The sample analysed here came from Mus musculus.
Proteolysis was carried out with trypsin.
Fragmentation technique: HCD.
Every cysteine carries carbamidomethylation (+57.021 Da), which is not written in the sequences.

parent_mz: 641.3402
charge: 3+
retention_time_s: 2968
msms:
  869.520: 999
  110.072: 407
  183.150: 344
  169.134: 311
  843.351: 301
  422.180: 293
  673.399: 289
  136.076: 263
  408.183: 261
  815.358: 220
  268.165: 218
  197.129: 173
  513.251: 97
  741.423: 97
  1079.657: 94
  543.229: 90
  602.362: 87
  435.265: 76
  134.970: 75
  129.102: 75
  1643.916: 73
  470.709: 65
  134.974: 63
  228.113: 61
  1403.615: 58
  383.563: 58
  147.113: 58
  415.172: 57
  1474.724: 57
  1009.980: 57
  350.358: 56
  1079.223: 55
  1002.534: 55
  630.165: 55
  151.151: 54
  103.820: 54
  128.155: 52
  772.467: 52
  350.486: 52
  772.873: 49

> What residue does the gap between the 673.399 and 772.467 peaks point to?
With a residue mass of 99.068, valine (V) matches the gap of 99.068.

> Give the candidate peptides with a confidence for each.
YGAHNYHPLPVALERGK, almost certain

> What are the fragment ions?
110.072,imm(H)
129.102,y(1)-H2O
136.076,imm(Y)
147.113,y(1)
169.134,int(PV-CO)
197.129,int(PV)
268.165,int(PVA)
415.172,int(HNY)
422.180,b(7)²⁺
435.265,y(8)²⁺
470.709,b(8)²⁺
543.229,b(5)
602.362,y(5)
673.399,y(6)
772.467,y(7)
815.358,a(7)
843.351,b(7)
869.520,y(8)
1079.657,y(10)